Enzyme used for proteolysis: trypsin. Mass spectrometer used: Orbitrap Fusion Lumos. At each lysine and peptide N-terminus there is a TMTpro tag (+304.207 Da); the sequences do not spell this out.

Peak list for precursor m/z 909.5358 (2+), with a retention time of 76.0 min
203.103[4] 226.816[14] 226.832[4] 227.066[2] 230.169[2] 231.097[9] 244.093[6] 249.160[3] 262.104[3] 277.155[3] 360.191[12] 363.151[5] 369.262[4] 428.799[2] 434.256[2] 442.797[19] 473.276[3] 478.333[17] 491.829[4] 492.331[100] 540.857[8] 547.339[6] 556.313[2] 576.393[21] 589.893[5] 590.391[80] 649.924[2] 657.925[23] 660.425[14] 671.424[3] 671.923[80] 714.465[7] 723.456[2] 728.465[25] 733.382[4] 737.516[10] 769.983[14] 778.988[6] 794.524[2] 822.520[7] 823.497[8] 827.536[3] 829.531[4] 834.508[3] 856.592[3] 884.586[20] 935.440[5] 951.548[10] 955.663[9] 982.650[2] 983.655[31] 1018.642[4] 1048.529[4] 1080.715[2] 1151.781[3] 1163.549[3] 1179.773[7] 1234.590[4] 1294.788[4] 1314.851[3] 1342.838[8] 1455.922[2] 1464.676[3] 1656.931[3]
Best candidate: KFVPVYITEN
Conf.: 99%
Alternative assignments: none found
Monoisotopic mass: 1817.0584 Da
Precursor error: -0.8 ppm
Matched intensity: 51%
Bonds covered: 8 of 9
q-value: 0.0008
Source protein: Small ribosomal subunit protein uS19 (rpsS, Q6MJ18)
Position in protein: 56-65
Observed mass: 1817.057 Da
Residues whose order the peaks leave open: E9-N10
Labelled peaks:
262.10: y_2
363.15: y_3
737.52: b_1
884.59: b_2
983.66: b_3
1080.72: b_4
1179.77: b_5
590.39: b_5^2+
1342.84: b_6
671.92: b_6^2+
1455.92: b_7
728.47: b_7^2+
778.99: b_8^2+
244.09: y_2-18
769.98: b_8-18^2+
834.51: b_9-18^2+
856.59: a_2
955.66: a_3
1151.78: a_5
1314.85: a_6
203.10: internal-TE-28
231.10: internal-TE
249.16: internal-YI-28
277.16: internal-YI
360.19: internal-PVY
473.28: internal-PVYI